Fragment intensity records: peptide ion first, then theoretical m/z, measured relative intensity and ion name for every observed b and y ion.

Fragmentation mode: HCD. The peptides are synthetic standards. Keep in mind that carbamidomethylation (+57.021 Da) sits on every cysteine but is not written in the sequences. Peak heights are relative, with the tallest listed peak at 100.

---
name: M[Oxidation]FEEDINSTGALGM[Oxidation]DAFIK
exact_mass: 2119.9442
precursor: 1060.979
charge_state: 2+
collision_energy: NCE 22
mass: [147.113, 260.197, 295.111, 407.265, 424.154, 478.302, 553.196, 593.329, 668.223, 740.365, 781.307, 797.386, 895.350, 910.470, 913.927, 981.507, 982.382, 1038.529, 1083.430, 1139.577, 1211.489, 1226.609, 1324.573, 1340.651, 1453.736, 1568.762, 1643.656, 1697.805, 1714.693, 1826.848, 1861.762]
intensity: [14, 14, 21, 18, 22, 13, 20, 9, 38, 10, 46, 66, 21, 39, 10, 15, 13, 58, 14, 35, 13, 55, 23, 100, 24, 35, 6, 17, 7, 8, 6]
annotation: ["y1", "y2", "b2", "y3", "b3", "y4", "b4", "y5", "b5", "y6", "b6", "y7", "b7", "y8", "y17 2+", "y9", "b8", "y10", "b9", "y11", "b11", "y12", "b12", "y13", "y14", "y15", "b15", "y16", "b16", "y17", "b17"]

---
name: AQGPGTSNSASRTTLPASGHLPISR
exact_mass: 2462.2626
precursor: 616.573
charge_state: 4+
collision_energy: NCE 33
mass: [175.119, 200.103, 257.124, 361.719, 433.746, 469.264, 472.288, 517.791, 585.372, 622.338, 651.348, 685.031, 704.038, 722.431, 736.389, 755.396, 779.452, 796.947, 866.484, 875.982, 933.003, 937.521, 976.519, 1027.043, 1034.574, 1055.554]
intensity: [16, 52, 17, 9, 18, 8, 100, 67, 19, 10, 15, 13, 25, 10, 33, 53, 11, 5, 22, 24, 15, 10, 31, 11, 43, 27]
annotation: ["y1", "b2", "b3", "y6 2+", "y8 2+", "y9 2+", "y4", "y10 2+", "y5", "y18 3+", "y19 3+", "y20 3+", "y21 3+", "y6", "y22 3+", "y23 3+", "y7", "y15 2+", "y8", "y17 2+", "y18 2+", "y9", "y19 2+", "y20 2+", "y10", "y21 2+"]

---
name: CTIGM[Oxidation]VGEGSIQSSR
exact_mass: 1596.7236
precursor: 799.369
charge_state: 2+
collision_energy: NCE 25
mass: [175.119, 262.086, 262.151, 349.183, 375.170, 432.191, 477.242, 579.227, 590.326, 612.288, 668.830, 677.358, 678.295, 719.354, 734.379, 863.422, 864.359, 920.443, 1019.512, 1121.497, 1166.547, 1223.568, 1249.555, 1336.653]
intensity: [6, 21, 6, 20, 15, 7, 16, 16, 9, 3, 30, 6, 17, 3, 33, 13, 8, 100, 43, 2, 15, 64, 6, 17]
annotation: ["y1", "b2", "y2", "y3", "b3", "b4", "y4", "b5", "y5", "y12 2+", "y13 2+", "y6", "b6", "y14 2+", "y7", "y8", "b8", "y9", "y10", "b11", "y11", "y12", "b12", "y13"]

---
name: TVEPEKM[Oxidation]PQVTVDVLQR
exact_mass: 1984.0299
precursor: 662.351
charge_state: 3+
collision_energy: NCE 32
mass: [175.119, 201.123, 303.178, 330.166, 365.216, 416.262, 464.726, 515.330, 528.755, 577.830, 630.357, 651.348, 684.356, 715.395, 729.425, 779.917, 785.395, 828.443, 830.473, 892.964, 929.541, 1056.503, 1057.600, 1154.653, 1301.688]
intensity: [10, 100, 5, 18, 1, 10, 1, 27, 1, 7, 36, 3, 2, 10, 20, 3, 1, 41, 48, 7, 20, 2, 3, 55, 5]
annotation: ["y1", "b2", "y2", "b3", "y6 2+", "y3", "b8 2+", "y4", "b9 2+", "y10 2+", "y5", "y11 2+", "b6", "y12 2+", "y6", "y13 2+", "b14 2+", "y14 2+", "y7", "y15 2+", "y8", "b9", "y9", "y10", "y11"]

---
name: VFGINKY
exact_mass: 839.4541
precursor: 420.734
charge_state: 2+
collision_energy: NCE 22
mass: [182.081, 247.144, 297.666, 304.166, 310.176, 330.197, 371.200, 417.250, 424.219, 531.293, 537.303, 594.325, 659.388, 741.393]
intensity: [4, 37, 1, 5, 4, 1, 13, 1, 9, 1, 3, 100, 1, 28]
annotation: ["y1", "b2", "y5 2+", "b3", "y2", "b6 2+", "y6 2+", "b4", "y3", "b5", "y4", "y5", "b6", "y6"]

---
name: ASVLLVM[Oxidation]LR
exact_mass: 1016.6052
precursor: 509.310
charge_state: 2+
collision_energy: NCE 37
mass: [159.076, 175.119, 258.145, 267.657, 288.203, 324.199, 371.229, 380.741, 430.275, 435.238, 484.313, 534.307, 583.381, 647.391, 760.475, 859.543, 946.575]
intensity: [16, 16, 28, 1, 9, 2, 16, 1, 1, 16, 1, 61, 100, 73, 44, 5, 1]
annotation: ["b2", "y1", "b3", "y4 2+", "y2", "y5 2+", "b4", "y6 2+", "y7 2+", "y3", "b5", "y4", "b6", "y5", "y6", "y7", "y8"]

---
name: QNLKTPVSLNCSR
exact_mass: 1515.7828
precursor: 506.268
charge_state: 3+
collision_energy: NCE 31
mass: [175.119, 243.109, 262.151, 268.616, 325.158, 341.698, 356.193, 368.674, 422.182, 434.748, 466.735, 484.288, 517.258, 536.225, 581.306, 585.336, 628.327, 637.848, 649.309, 682.388, 694.869, 736.341, 781.457, 835.409, 868.489, 932.462, 1033.510, 1161.604]
intensity: [12, 5, 7, 2, 3, 9, 2, 1, 16, 1, 7, 2, 1, 72, 3, 5, 1, 2, 27, 1, 2, 100, 2, 8, 2, 11, 3, 1]
annotation: ["y1", "b2", "y2", "y4 2+", "y5 2+", "b6 2+", "b3", "y6 2+", "y3", "b8 2+", "y8 2+", "b4", "y9 2+", "y4", "y10 2+", "b5", "b11 2+", "y11 2+", "y5", "b6", "y12 2+", "y6", "b7", "y7", "b8", "y8", "y9", "y10"]

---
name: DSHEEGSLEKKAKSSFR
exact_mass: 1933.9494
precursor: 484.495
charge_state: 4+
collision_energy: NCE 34
mass: [175.119, 203.066, 235.088, 248.629, 299.609, 312.677, 317.863, 322.187, 328.120, 340.125, 348.195, 360.877, 371.636, 398.572, 409.219, 412.243, 427.582, 446.589, 469.168, 476.290, 480.576, 489.604, 496.251, 509.586, 532.618, 540.812, 578.304, 597.354, 598.210, 607.315, 620.794, 624.346, 640.870, 655.232, 669.380, 695.383, 733.902, 742.264, 798.423, 823.478, 855.348, 951.573, 984.391]
intensity: [37, 10, 2, 5, 1, 8, 9, 16, 3, 27, 7, 3, 6, 23, 40, 38, 19, 28, 24, 72, 17, 6, 100, 4, 14, 77, 38, 37, 15, 10, 3, 23, 9, 21, 20, 41, 6, 27, 5, 18, 2, 3, 2]
annotation: ["y1", "b2", "b4 2+", "y4 2+", "b5 2+", "y5 2+", "y8 3+", "y2", "b6 2+", "b3", "y6 2+", "y9 3+", "b7 2+", "y10 3+", "y3", "y7 2+", "y11 3+", "y12 3+", "b4", "y8 2+", "b13 3+", "y13 3+", "y4", "b14 3+", "y14 3+", "y9 2+", "y15 3+", "y10 2+", "b5", "y16 3+", "b11 2+", "y5", "y11 2+", "b6", "y12 2+", "y6", "y13 2+", "b7", "y14 2+", "y7", "b8", "y8", "b9"]

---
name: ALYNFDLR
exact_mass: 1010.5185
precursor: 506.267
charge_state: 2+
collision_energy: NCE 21
mass: [175.119, 185.128, 288.203, 348.192, 403.230, 414.206, 462.235, 470.748, 550.298, 609.303, 664.341, 724.330, 827.405, 837.414, 940.489]
intensity: [2, 35, 10, 7, 10, 42, 4, 8, 21, 2, 41, 2, 100, 1, 1]
annotation: ["y1", "b2", "y2", "b3", "y3", "y6 2+", "b4", "y7 2+", "y4", "b5", "y5", "b6", "y6", "b7", "y7"]

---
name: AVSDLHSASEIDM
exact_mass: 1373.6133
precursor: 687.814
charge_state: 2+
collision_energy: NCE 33
mass: [150.058, 171.113, 265.085, 623.315, 710.347, 781.384, 868.416, 997.458, 1110.543, 1225.570]
intensity: [71, 21, 100, 32, 18, 20, 17, 62, 24, 15]
annotation: ["y1", "b2", "y2", "b6", "b7", "b8", "b9", "b10", "b11", "b12"]

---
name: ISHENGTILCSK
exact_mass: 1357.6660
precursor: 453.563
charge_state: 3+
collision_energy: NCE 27
mass: [147.113, 201.123, 234.145, 254.133, 310.675, 338.182, 394.175, 467.225, 507.260, 581.268, 620.344, 623.298, 638.289, 739.337, 852.421, 1158.557]
intensity: [7, 9, 19, 8, 6, 5, 40, 4, 100, 4, 42, 11, 13, 24, 4, 4]
annotation: ["y1", "b2", "y2", "y4 2+", "y5 2+", "b3", "y3", "b4", "y4", "b5", "y5", "y11 2+", "b6", "b7", "b8", "y10"]

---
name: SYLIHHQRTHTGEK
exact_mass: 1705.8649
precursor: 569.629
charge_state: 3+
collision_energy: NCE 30
mass: [147.113, 251.103, 333.177, 364.187, 434.225, 478.749, 547.279, 615.808, 672.350, 728.892, 780.887, 1093.550]
intensity: [26, 52, 9, 29, 7, 9, 38, 84, 67, 100, 20, 7]
annotation: ["y1", "b2", "y3", "b3", "y4", "y8 2+", "y9 2+", "y10 2+", "y11 2+", "y12 2+", "b13 2+", "y9"]

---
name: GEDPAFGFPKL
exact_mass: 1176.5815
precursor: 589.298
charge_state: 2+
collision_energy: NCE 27
mass: [132.102, 187.071, 260.197, 302.098, 354.708, 357.250, 390.226, 399.151, 438.753, 470.188, 496.266, 504.318, 523.751, 560.787, 561.340, 617.257, 674.278, 708.408, 779.445, 821.346, 876.498, 918.399, 991.525, 1046.494]
intensity: [2, 48, 7, 38, 1, 49, 1, 5, 100, 8, 34, 7, 1, 1, 35, 14, 4, 30, 16, 17, 77, 2, 38, 1]
annotation: ["y1", "b2", "y2", "b3", "y6 2+", "y3", "y7 2+", "b4", "y8 2+", "b5", "y9 2+", "y4", "b10 2+", "y10 2+", "y5", "b6", "b7", "y6", "y7", "b8", "y8", "b9", "y9", "b10"]

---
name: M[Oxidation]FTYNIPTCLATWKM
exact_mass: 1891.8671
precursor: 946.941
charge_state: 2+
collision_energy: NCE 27
mass: [278.153, 295.111, 396.159, 464.233, 565.280, 636.317, 673.265, 749.401, 786.349, 1107.533, 1220.617, 1334.660, 1497.723, 1598.771]
intensity: [12, 27, 16, 2, 9, 8, 10, 2, 34, 100, 11, 13, 10, 10]
annotation: ["y2", "b2", "b3", "y3", "y4", "y5", "b5", "y6", "b6", "y9", "y10", "y11", "y12", "y13"]